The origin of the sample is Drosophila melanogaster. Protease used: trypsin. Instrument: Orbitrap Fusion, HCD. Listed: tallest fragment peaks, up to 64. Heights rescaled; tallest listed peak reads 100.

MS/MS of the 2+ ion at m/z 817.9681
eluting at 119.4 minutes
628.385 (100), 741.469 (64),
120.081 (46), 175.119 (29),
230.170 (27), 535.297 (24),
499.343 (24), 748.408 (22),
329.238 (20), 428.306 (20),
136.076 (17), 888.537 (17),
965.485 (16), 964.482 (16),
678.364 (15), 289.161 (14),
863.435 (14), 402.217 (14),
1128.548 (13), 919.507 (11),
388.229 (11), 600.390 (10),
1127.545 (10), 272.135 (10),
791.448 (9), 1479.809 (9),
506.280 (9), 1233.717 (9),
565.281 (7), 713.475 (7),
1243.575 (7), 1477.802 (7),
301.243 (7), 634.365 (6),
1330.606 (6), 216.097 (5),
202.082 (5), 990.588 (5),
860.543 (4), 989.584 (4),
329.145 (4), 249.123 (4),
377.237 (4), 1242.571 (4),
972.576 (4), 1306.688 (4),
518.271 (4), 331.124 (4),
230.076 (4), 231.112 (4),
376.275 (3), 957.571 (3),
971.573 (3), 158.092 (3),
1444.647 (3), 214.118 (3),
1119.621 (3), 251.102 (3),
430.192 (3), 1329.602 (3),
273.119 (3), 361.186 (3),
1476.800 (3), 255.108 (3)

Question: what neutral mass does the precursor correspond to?
Result 1633.922 Da; calc: (m/z − 1.00728) × 2.

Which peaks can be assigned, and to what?
y1 +R at 175.12 | y8 at 957.57 | y10 +YL at 1233.72 | b2 +(tmt)-GD at 402.22 | b3 +Y at 565.28 | b4 +L at 678.36 | b5 +L at 791.45 | b6 +Q at 919.51 | b8 +LS at 1119.62 | y1-NH3 at 158.09 | y2-H2O at 272.14 | y2-NH3 at 273.12 | imm(Y) at 136.08 | cleaved tag at 230.17

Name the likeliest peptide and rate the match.
(tmt)-GDYLLQLSLLDR [very strong, 99%]

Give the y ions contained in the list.
y1, y8 and y10.

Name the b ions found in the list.
b2, b3, b4, b5, b6 and b8.

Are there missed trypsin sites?
No.